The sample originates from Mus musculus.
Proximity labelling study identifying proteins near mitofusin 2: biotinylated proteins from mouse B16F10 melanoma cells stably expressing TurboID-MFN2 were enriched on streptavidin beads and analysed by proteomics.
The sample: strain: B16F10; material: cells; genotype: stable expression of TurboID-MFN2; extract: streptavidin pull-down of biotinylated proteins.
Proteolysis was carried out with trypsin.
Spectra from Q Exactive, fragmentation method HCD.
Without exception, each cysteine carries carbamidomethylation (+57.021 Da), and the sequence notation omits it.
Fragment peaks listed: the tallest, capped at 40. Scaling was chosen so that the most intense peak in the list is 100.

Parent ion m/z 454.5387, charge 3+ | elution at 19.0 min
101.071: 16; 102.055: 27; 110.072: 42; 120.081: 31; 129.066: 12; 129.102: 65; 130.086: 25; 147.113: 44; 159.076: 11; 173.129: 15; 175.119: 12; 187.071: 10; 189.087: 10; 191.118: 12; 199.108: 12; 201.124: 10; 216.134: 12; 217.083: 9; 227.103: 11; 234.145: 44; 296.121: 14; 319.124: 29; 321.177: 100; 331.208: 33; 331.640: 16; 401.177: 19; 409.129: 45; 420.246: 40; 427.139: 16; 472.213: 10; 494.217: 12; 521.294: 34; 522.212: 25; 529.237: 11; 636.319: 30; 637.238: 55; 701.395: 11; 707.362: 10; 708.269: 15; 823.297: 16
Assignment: ECHLN[+0.9840]ADTVSSK (0.99)
Modifications: deamidation on N5
Molecular formula: C54H88N16O23S
Theoretical neutral mass: 1360.5929 Da
Cleavages seen: 8 of 11
From protein: AP-2 complex subunit beta (Ap2b1, Q9DBG3)
Species: Mus musculus
Neutral mass: 1360.594 Da
Order not shown by the fragments: E1-H3, L4-N5
Assigned peaks: 321.177 y3, 129.102 y1-H2O, 637.238 b5-H2O, 409.129 b3-H2O, 234.145 y2, 147.113 y1, 110.072 Imm-H, 420.246 y4, 521.294 y5, 636.319 y6, 319.124 b5-H2O^2, 102.055 a1, 522.212 b4-H2O, 130.086 y1-NH3, 427.139 b3, 823.297 b7-H2O, 173.129 TV-CO internal, 216.134 y2-H2O, 159.076 N[+0.9840]A-CO internal, 201.124 TV internal, 707.362 y7, 187.071 N[+0.9840]A internal, 189.087 DT-CO internal, 217.083 DT internal